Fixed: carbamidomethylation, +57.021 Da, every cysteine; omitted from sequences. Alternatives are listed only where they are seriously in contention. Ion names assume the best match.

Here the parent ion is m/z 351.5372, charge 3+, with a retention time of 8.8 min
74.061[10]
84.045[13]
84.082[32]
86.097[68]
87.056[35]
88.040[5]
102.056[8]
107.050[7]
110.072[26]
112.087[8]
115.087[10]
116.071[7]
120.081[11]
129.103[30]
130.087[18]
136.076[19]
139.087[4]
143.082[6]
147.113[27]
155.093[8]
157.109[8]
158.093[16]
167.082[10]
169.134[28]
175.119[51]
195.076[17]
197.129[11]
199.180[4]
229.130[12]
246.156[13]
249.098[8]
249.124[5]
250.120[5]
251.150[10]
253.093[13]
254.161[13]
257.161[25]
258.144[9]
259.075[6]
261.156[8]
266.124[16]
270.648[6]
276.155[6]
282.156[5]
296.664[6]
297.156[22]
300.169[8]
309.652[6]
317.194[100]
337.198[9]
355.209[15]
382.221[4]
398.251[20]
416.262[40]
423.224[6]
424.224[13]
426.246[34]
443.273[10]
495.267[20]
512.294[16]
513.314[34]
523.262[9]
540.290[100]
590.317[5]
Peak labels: 74.061 -> Imm-T | 87.056 -> Imm-N | 112.087 -> Imm-R-NH3 | 115.087 -> internal-AA-CO | 143.082 -> internal-AA | 157.109 -> y1-H2O | 158.093 -> y1-NH3 | 169.134 -> internal-PV-CO | 175.119 -> y1 | 197.129 -> internal-PV | 229.130 -> y2-NH3 | 246.156 -> y2 | 254.161 -> b2 | 257.161 -> y5²⁺ | 270.648 -> b5²⁺ | 300.169 -> y3-NH3 | 317.194 -> y3 | 337.198 -> b3-H2O | 355.209 -> b3 | 398.251 -> y4-H2O | 416.262 -> y4 | 426.246 -> b4 | 512.294 -> a5 | 513.314 -> y5 | 523.262 -> b5-NH3 | 540.290 -> b5
Rank 1: RPTANPVAAR
Confidence in the match: very high
Modifications: none
Molecular formula: C44H77N17O13
Calculated mass: 1051.5887 Da
Precursor mass error: +1.0 ppm
Explained intensity: 56%
Neutral mass: 1051.590 Da

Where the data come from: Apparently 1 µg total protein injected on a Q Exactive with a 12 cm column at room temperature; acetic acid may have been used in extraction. Digestion protease: trypsin. Fragmentation | HCD.